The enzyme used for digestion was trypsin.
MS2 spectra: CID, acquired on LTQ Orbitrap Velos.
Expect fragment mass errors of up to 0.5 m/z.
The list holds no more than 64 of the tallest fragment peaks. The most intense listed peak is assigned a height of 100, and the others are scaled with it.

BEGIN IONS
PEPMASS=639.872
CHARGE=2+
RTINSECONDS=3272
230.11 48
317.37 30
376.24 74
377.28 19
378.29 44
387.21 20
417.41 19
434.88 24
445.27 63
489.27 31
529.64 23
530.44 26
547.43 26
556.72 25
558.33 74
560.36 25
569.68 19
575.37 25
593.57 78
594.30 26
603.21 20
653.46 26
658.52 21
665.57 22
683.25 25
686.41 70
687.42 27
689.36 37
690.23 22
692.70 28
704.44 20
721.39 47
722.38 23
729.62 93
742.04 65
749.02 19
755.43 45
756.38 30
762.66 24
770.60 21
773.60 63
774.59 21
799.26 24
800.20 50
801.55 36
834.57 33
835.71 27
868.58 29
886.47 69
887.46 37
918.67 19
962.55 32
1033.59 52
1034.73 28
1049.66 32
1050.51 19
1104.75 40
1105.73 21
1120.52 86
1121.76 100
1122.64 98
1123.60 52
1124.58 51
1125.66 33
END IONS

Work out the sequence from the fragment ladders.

Precursor (2+) at m/z 639.872: neutral mass 1277.729 Da.

From the C-terminus, the y series, with water plus one proton (19.018) as its origin:
y? 721.39: +702.37 = a gap (residues unknown)
y? 834.57: +113.18 = L/I
y? 962.55: +127.98 = Q
The gap from the last y ion to the whole peptide (MH+) is 316.19, which corresponds to S with the terminal +229.16

b series from the N-terminal end, starting value H+ (1.007):
b2 445.27: +444.26 = a gap that could be N + T, or Q + S, after taking off the terminal +229.16
b3 558.33: +113.06 = L/I
b4 686.41: +128.08 = Q
b6 886.47: +200.06 = a gap that could be A + E, or L/I + S, or T + V
b7 1033.59: +147.12 = F
b8 1104.75: +71.16 = A
What is left from the last b ion to MH+ less water: 155.98 = R

That gives [TMT6plex]-SQLQ<200.06>FAR; these steps do not settle the rest. Leu and Ile weigh the same, so both are written L.

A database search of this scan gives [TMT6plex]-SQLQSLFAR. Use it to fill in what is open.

200.06 Da is SL, whose residues add up to 200.116.
Calculated mass 1277.729 Da; observed 1277.729 Da.

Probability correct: 0.99
Fragment matches:
445.27  b2
530.44  a3
558.33  b3
575.37  y5-H2O
686.41  b4
687.42  b4 isotope
721.39  y6
722.38  y6 isotope
755.43  b5-H2O
834.57  y7
868.58  b6-H2O
886.47  b6
887.46  b6 isotope
962.55  y8
1033.59  b7
1034.73  b7 isotope
1104.75  b8
1105.73  b8 isotope